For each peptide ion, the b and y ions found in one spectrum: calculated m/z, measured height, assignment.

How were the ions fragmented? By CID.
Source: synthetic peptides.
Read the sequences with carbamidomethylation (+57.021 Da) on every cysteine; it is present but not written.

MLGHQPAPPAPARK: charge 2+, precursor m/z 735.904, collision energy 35
* m/z 245.132 (I 51) "b2"
* m/z 302.153 (I 24) "b3"
* m/z 303.214 (I 127) "y2"
* m/z 374.251 (I 162) "y3"
* m/z 404.245 (I 123) "y8++"
* m/z 416.710 (I 104) "b8++"
* m/z 439.212 (I 896) "b4"
* m/z 465.237 (I 147) "b9++"
* m/z 471.304 (I 721) "y4"
* m/z 516.801 (I 164) "y10++"
* m/z 542.341 (I 349) "y5"
* m/z 549.282 (I 746) "b11++"
* m/z 567.271 (I 5581) "b5"
* m/z 584.800 (I 168) "b12++"
* m/z 585.331 (I 627) "y11++"
* m/z 613.841 (I 1354) "y12++"
* m/z 639.394 (I 554) "y6"
* m/z 662.851 (I 1359) "b13++"
* m/z 664.324 (I 566) "b6"
* m/z 670.383 (I 709) "y13++"
* m/z 807.484 (I 457) "y8"
* m/z 832.413 (I 175) "b8"
* m/z 904.536 (I 10000) "y9"
* m/z 929.466 (I 135) "b9"
* m/z 1000.503 (I 829) "b10"
* m/z 1032.595 (I 1340) "y10"
* m/z 1097.556 (I 57) "b11"
* m/z 1168.593 (I 170) "b12"
* m/z 1169.654 (I 70) "y11"
* m/z 1226.675 (I 132) "y12"
* m/z 1324.694 (I 411) "b13"
* m/z 1339.759 (I 13) "y13"

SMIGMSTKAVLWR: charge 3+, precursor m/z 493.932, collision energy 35
* m/z 175.119 (I 138) "y1"
* m/z 181.103 (I 27) "y2++"
* m/z 219.080 (I 1047) "b2"
* m/z 237.645 (I 63) "y3++"
* m/z 287.179 (I 242) "y4++"
* m/z 332.164 (I 354) "b3"
* m/z 361.198 (I 323) "y2"
* m/z 386.745 (I 82) "y6++"
* m/z 389.185 (I 167) "b4"
* m/z 418.704 (I 171) "b8++"
* m/z 437.269 (I 397) "y7++"
* m/z 454.222 (I 161) "b9++"
* m/z 474.282 (I 1321) "y3"
* m/z 480.785 (I 206) "y8++"
* m/z 503.757 (I 177) "b10++"
* m/z 520.226 (I 198) "b5"
* m/z 546.305 (I 277) "y9++"
* m/z 560.299 (I 330) "b11++"
* m/z 573.351 (I 178) "y4"
* m/z 574.816 (I 2198) "y10++"
* m/z 607.258 (I 232) "b6"
* m/z 631.358 (I 10000) "y11++"
* m/z 644.388 (I 238) "y5"
* m/z 653.338 (I 480) "b12++"
* m/z 696.878 (I 110) "y12++"
* m/z 708.305 (I 39) "b7"
* m/z 772.483 (I 35) "y6"
* m/z 836.400 (I 39) "b8"
* m/z 873.531 (I 34) "y7"
* m/z 907.438 (I 175) "b9"
* m/z 1006.506 (I 44) "b10"

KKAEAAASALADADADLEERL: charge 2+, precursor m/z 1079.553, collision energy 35
* m/z 328.234 (I 277) "b3"
* m/z 417.246 (I 1875) "y3"
* m/z 457.277 (I 563) "b4"
* m/z 471.274 (I 343) "b10++"
* m/z 528.314 (I 925) "b5"
* m/z 546.288 (I 1298) "y4"
* m/z 564.306 (I 91) "b12++"
* m/z 599.351 (I 1388) "b6"
* m/z 609.286 (I 46) "y11++"
* m/z 657.338 (I 76) "b14++"
* m/z 659.372 (I 6104) "y5"
* m/z 670.388 (I 2242) "b7"
* m/z 701.346 (I 106) "y13++"
* m/z 744.862 (I 53) "y14++"
* m/z 750.370 (I 82) "b16++"
* m/z 757.420 (I 1669) "b8"
* m/z 774.399 (I 1437) "y6"
* m/z 780.381 (I 46) "y15++"
* m/z 806.912 (I 48) "b17++"
* m/z 828.457 (I 2954) "b9"
* m/z 845.436 (I 8442) "y7"
* m/z 851.418 (I 16) "y17++"
* m/z 871.434 (I 167) "b18++"
* m/z 935.955 (I 64) "b19++"
* m/z 941.541 (I 5137) "b10"
* m/z 951.458 (I 125) "y19++"
* m/z 960.463 (I 2050) "y8"
* m/z 1012.579 (I 3718) "b11"
* m/z 1014.006 (I 3711) "b20++"
* m/z 1015.505 (I 5405) "y20++"
* m/z 1031.500 (I 10000) "y9"
* m/z 1127.605 (I 6182) "b12"
* m/z 1146.527 (I 4653) "y10"
* m/z 1198.643 (I 1450) "b13"
* m/z 1217.564 (I 7383) "y11"
* m/z 1313.670 (I 4722) "b14"
* m/z 1330.649 (I 5283) "y12"
* m/z 1384.707 (I 1068) "b15"
* m/z 1401.686 (I 3748) "y13"
* m/z 1488.718 (I 4890) "y14"
* m/z 1499.734 (I 3591) "b16"
* m/z 1559.755 (I 3284) "y15"
* m/z 1612.818 (I 768) "b17"
* m/z 1630.792 (I 2367) "y16"
* m/z 1701.829 (I 1473) "y17"
* m/z 1741.860 (I 1005) "b18"
* m/z 1830.872 (I 635) "y18"
* m/z 1870.903 (I 492) "b19"
* m/z 1901.909 (I 1075) "y19"

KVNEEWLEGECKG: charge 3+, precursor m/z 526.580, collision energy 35
* m/z 204.134 (I 620) "y2"
* m/z 228.171 (I 420) "b2"
* m/z 236.132 (I 422) "b4++"
* m/z 247.107 (I 242) "y4++"
* m/z 275.618 (I 777) "y5++"
* m/z 340.139 (I 2154) "y6++"
* m/z 342.214 (I 516) "b3"
* m/z 364.165 (I 1360) "y3"
* m/z 393.693 (I 2190) "b6++"
* m/z 396.681 (I 1835) "y7++"
* m/z 450.235 (I 5126) "b7++"
* m/z 471.256 (I 8628) "b4"
* m/z 489.721 (I 1961) "y8++"
* m/z 493.208 (I 1540) "y4"
* m/z 514.756 (I 9321) "b8++"
* m/z 543.267 (I 1215) "b9++"
* m/z 550.229 (I 10000) "y5"
* m/z 554.242 (I 444) "y9++"
* m/z 600.299 (I 1159) "b5"
* m/z 607.788 (I 2026) "b10++"
* m/z 618.764 (I 239) "y10++"
* m/z 679.272 (I 9048) "y6"
* m/z 687.803 (I 1798) "b11++"
* m/z 725.319 (I 1516) "y12++"
* m/z 751.851 (I 5028) "b12++"
* m/z 786.378 (I 4220) "b6"
* m/z 792.356 (I 677) "y7"
* m/z 899.462 (I 2997) "b7"
* m/z 978.435 (I 104) "y8"
* m/z 1028.505 (I 452) "b8"
* m/z 1085.526 (I 82) "b9"
* m/z 1374.599 (I 57) "b11"

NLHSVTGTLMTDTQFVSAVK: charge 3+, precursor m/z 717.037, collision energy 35
* m/z 228.134 (I 93) "b2"
* m/z 246.181 (I 580) "y2"
* m/z 276.150 (I 14) "b5++"
* m/z 317.218 (I 1387) "y3"
* m/z 355.185 (I 24) "b7++"
* m/z 365.193 (I 221) "b3"
* m/z 389.727 (I 138) "y7++"
* m/z 404.250 (I 7861) "y4"
* m/z 440.250 (I 429) "y8++"
* m/z 452.225 (I 101) "b4"
* m/z 462.251 (I 1355) "b9++"
* m/z 497.764 (I 32) "y9++"
* m/z 503.319 (I 2076) "y5"
* m/z 527.771 (I 3276) "b10++"
* m/z 548.288 (I 1650) "y10++"
* m/z 551.294 (I 430) "b5"
* m/z 578.295 (I 3833) "b11++"
* m/z 613.808 (I 1992) "y11++"
* m/z 635.808 (I 4829) "b12++"
* m/z 650.387 (I 3801) "y6"
* m/z 652.341 (I 676) "b6"
* m/z 670.350 (I 654) "y12++"
* m/z 686.332 (I 3535) "b13++"
* m/z 709.363 (I 159) "b7"
* m/z 749.385 (I 172) "y14++"
* m/z 750.362 (I 2478) "b14++"
* m/z 778.446 (I 2151) "y7"
* m/z 799.908 (I 126) "y15++"
* m/z 810.410 (I 1681) "b8"
* m/z 879.493 (I 2778) "y8"
* m/z 892.959 (I 96) "y17++"
* m/z 916.946 (I 4275) "b17++"
* m/z 923.495 (I 3057) "b9"
* m/z 961.488 (I 176) "y18++"
* m/z 994.520 (I 10000) "y9"
* m/z 1054.535 (I 2051) "b10"
* m/z 1095.568 (I 3638) "y10"
* m/z 1155.583 (I 219) "b11"
* m/z 1226.609 (I 1014) "y11"
* m/z 1270.610 (I 215) "b12"
* m/z 1339.693 (I 39) "y12"
* m/z 1371.657 (I 61) "b13"
* m/z 1499.716 (I 46) "b14"

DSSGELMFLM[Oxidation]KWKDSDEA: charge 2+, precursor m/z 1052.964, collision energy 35
* m/z 334.124 (I 43) "y3"
* m/z 347.120 (I 125) "b4"
* m/z 421.157 (I 282) "y4"
* m/z 476.162 (I 425) "b5"
* m/z 536.183 (I 579) "y5"
* m/z 563.248 (I 203) "y9++"
* m/z 589.246 (I 949) "b6"
* m/z 628.289 (I 323) "b11++"
* m/z 664.278 (I 2412) "y6"
* m/z 693.324 (I 339) "y11++"
* m/z 720.287 (I 1576) "b7"
* m/z 721.328 (I 467) "b12++"
* m/z 758.844 (I 447) "y12++"
* m/z 785.376 (I 685) "b13++"
* m/z 815.386 (I 1366) "y13++"
* m/z 842.889 (I 5229) "b14++"
* m/z 850.358 (I 4417) "y7"
* m/z 867.355 (I 2272) "b8"
* m/z 879.907 (I 642) "y14++"
* m/z 886.405 (I 1759) "b15++"
* m/z 908.418 (I 1787) "y15++"
* m/z 943.919 (I 10000) "b16++"
* m/z 951.934 (I 2216) "y16++"
* m/z 978.453 (I 2791) "y8"
* m/z 980.439 (I 2632) "b9"
* m/z 995.450 (I 6855) "y17++"
* m/z 1008.440 (I 6582) "b17++"
* m/z 1125.488 (I 1772) "y9"
* m/z 1127.475 (I 1255) "b10"
* m/z 1238.572 (I 2067) "y10"
* m/z 1255.570 (I 665) "b11"
* m/z 1385.641 (I 2559) "y11"
* m/z 1441.649 (I 2839) "b12"
* m/z 1516.681 (I 1277) "y12"
* m/z 1569.744 (I 1256) "b13"
* m/z 1629.765 (I 333) "y13"
* m/z 1684.771 (I 437) "b14"
* m/z 1758.808 (I 81) "y14"
* m/z 1771.803 (I 62) "b15"

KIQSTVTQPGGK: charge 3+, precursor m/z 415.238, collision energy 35
* m/z 131.081 (I 28) "y3++"
* m/z 147.113 (I 216) "y1"
* m/z 179.608 (I 329) "y4++"
* m/z 204.134 (I 28) "y2"
* m/z 229.142 (I 3) "b4++"
* m/z 242.186 (I 179) "b2"
* m/z 243.637 (I 92) "y5++"
* m/z 261.156 (I 252) "y3"
* m/z 279.666 (I 704) "b5++"
* m/z 294.161 (I 3984) "y6++"
* m/z 329.200 (I 2468) "b6++"
* m/z 343.695 (I 1177) "y7++"
* m/z 358.208 (I 4526) "y4"
* m/z 370.245 (I 892) "b3"
* m/z 379.724 (I 2334) "b7++"
* m/z 394.219 (I 109) "y8++"
* m/z 437.735 (I 821) "y9++"
* m/z 443.753 (I 4180) "b8++"
* m/z 457.277 (I 178) "b4"
* m/z 486.267 (I 1876) "y5"
* m/z 501.764 (I 42) "y10++"
* m/z 520.790 (I 153) "b10++"
* m/z 549.301 (I 693) "b11++"
* m/z 558.306 (I 3906) "y11++"
* m/z 558.325 (I 3906) "b5"
* m/z 587.315 (I 10000) "y6"
* m/z 657.393 (I 2712) "b6"
* m/z 686.383 (I 1134) "y7"
* m/z 758.441 (I 205) "b7"
* m/z 787.431 (I 28) "y8"
* m/z 886.499 (I 207) "b8"

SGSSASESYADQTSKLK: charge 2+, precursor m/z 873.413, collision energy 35
* m/z 260.197 (I 458) "y2"
* m/z 319.125 (I 153) "b4"
* m/z 388.292 (I 566) "y3"
* m/z 390.162 (I 593) "b5"
* m/z 475.324 (I 1237) "y4"
* m/z 477.194 (I 174) "b6"
* m/z 527.282 (I 39) "y9++"
* m/z 576.372 (I 1838) "y5"
* m/z 606.237 (I 573) "b7"
* m/z 635.320 (I 277) "y11++"
* m/z 678.836 (I 1736) "y12++"
* m/z 693.269 (I 564) "b8"
* m/z 704.430 (I 5913) "y6"
* m/z 714.354 (I 2013) "y13++"
* m/z 743.818 (I 67) "b15++"
* m/z 757.870 (I 3169) "y14++"
* m/z 800.360 (I 242) "b16++"
* m/z 801.386 (I 3018) "y15++"
* m/z 819.457 (I 4604) "y7"
* m/z 829.897 (I 590) "y16++"
* m/z 856.332 (I 1004) "b9"
* m/z 890.494 (I 5688) "y8"
* m/z 927.369 (I 626) "b10"
* m/z 1042.396 (I 2871) "b11"
* m/z 1053.557 (I 5664) "y9"
* m/z 1140.589 (I 10000) "y10"
* m/z 1170.455 (I 585) "b12"
* m/z 1269.632 (I 3472) "y11"
* m/z 1271.502 (I 634) "b13"
* m/z 1356.664 (I 5054) "y12"
* m/z 1358.534 (I 517) "b14"
* m/z 1427.701 (I 1005) "y13"
* m/z 1486.629 (I 797) "b15"
* m/z 1514.733 (I 168) "y14"
* m/z 1599.713 (I 1390) "b16"
* m/z 1601.765 (I 103) "y15"

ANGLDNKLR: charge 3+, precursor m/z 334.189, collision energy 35
* m/z 144.605 (I 11) "y2++"
* m/z 175.119 (I 373) "y1"
* m/z 186.087 (I 1445) "b2"
* m/z 208.653 (I 95) "y3++"
* m/z 243.109 (I 133) "b3"
* m/z 265.674 (I 7886) "y4++"
* m/z 288.203 (I 626) "y2"
* m/z 323.188 (I 4922) "y5++"
* m/z 356.193 (I 107) "b4"
* m/z 357.182 (I 78) "b7++"
* m/z 379.730 (I 563) "y6++"
* m/z 408.240 (I 10000) "y7++"
* m/z 413.725 (I 79) "b8++"
* m/z 416.298 (I 179) "y3"
* m/z 465.262 (I 2472) "y8++"
* m/z 471.220 (I 1033) "b5"
* m/z 530.341 (I 51) "y4"
* m/z 585.263 (I 2) "b6"
* m/z 645.368 (I 29) "y5"
* m/z 758.452 (I 4) "y6"

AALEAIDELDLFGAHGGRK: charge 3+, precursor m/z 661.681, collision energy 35
* m/z 209.132 (I 285) "y4++"
* m/z 256.166 (I 839) "b3"
* m/z 303.214 (I 143) "y2"
* m/z 313.180 (I 880) "y6++"
* m/z 341.691 (I 486) "y7++"
* m/z 360.235 (I 392) "y3"
* m/z 385.208 (I 1840) "b4"
* m/z 417.257 (I 3020) "y4"
* m/z 456.245 (I 2532) "b5"
* m/z 471.767 (I 588) "y9++"
* m/z 529.281 (I 1675) "y10++"
* m/z 554.316 (I 1019) "y5"
* m/z 569.329 (I 3696) "b6"
* m/z 585.823 (I 7837) "y11++"
* m/z 625.353 (I 3098) "y6"
* m/z 650.344 (I 6841) "y12++"
* m/z 682.374 (I 926) "y7"
* m/z 684.356 (I 1320) "b7"
* m/z 707.857 (I 6714) "y13++"
* m/z 764.399 (I 5835) "y14++"
* m/z 799.918 (I 10000) "y15++"
* m/z 812.404 (I 895) "b16++"
* m/z 813.399 (I 1716) "b8"
* m/z 829.443 (I 1320) "y8"
* m/z 864.439 (I 8154) "y16++"
* m/z 920.981 (I 6167) "y17++"
* m/z 926.483 (I 1068) "b9"
* m/z 942.527 (I 529) "y9"
* m/z 956.500 (I 437) "y18++"
* m/z 1041.510 (I 428) "b10"
* m/z 1057.554 (I 1196) "y10"
* m/z 1154.594 (I 492) "b11"
* m/z 1170.638 (I 136) "y11"
* m/z 1358.684 (I 67) "b13"
* m/z 1414.707 (I 38) "y13"
* m/z 1527.791 (I 34) "y14"

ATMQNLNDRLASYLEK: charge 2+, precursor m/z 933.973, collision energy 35
* m/z 276.155 (I 436) "y2"
* m/z 304.133 (I 236) "b3"
* m/z 389.239 (I 2100) "y3"
* m/z 432.191 (I 301) "b4"
* m/z 490.282 (I 151) "y8++"
* m/z 522.748 (I 186) "b9++"
* m/z 546.234 (I 799) "b5"
* m/z 552.303 (I 2100) "y4"
* m/z 579.290 (I 388) "b10++"
* m/z 639.335 (I 5254) "y5"
* m/z 658.325 (I 640) "b12++"
* m/z 659.318 (I 937) "b6"
* m/z 661.359 (I 698) "y11++"
* m/z 710.372 (I 2065) "y6"
* m/z 718.381 (I 1014) "y12++"
* m/z 739.856 (I 893) "b13++"
* m/z 773.361 (I 1517) "b7"
* m/z 782.410 (I 1122) "y13++"
* m/z 796.398 (I 810) "b14++"
* m/z 823.456 (I 1542) "y7"
* m/z 847.930 (I 4500) "y14++"
* m/z 860.920 (I 669) "b15++"
* m/z 888.388 (I 2654) "b8"
* m/z 898.454 (I 1178) "y15++"
* m/z 979.557 (I 10000) "y8"
* m/z 1044.489 (I 2217) "b9"
* m/z 1094.584 (I 1223) "y9"
* m/z 1157.573 (I 3115) "b10"
* m/z 1208.627 (I 2971) "y10"
* m/z 1228.610 (I 8950) "b11"
* m/z 1315.642 (I 3904) "b12"
* m/z 1321.711 (I 1877) "y11"
* m/z 1435.754 (I 1666) "y12"
* m/z 1478.706 (I 5156) "b13"
* m/z 1563.812 (I 1322) "y13"
* m/z 1591.790 (I 6978) "b14"
* m/z 1694.853 (I 126) "y14"
* m/z 1720.832 (I 4158) "b15"

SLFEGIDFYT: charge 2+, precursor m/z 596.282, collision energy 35
* m/z 201.123 (I 210) "b2"
* m/z 283.129 (I 706) "y2"
* m/z 348.192 (I 241) "b3"
* m/z 430.197 (I 294) "y3"
* m/z 477.234 (I 2666) "b4"
* m/z 534.256 (I 701) "b5"
* m/z 545.224 (I 8911) "y4"
* m/z 647.340 (I 10000) "b6"
* m/z 658.308 (I 118) "y5"
* m/z 715.330 (I 606) "y6"
* m/z 762.367 (I 553) "b7"
* m/z 844.372 (I 491) "y7"
* m/z 909.435 (I 648) "b8"
* m/z 991.441 (I 126) "y8"
* m/z 1072.499 (I 981) "b9"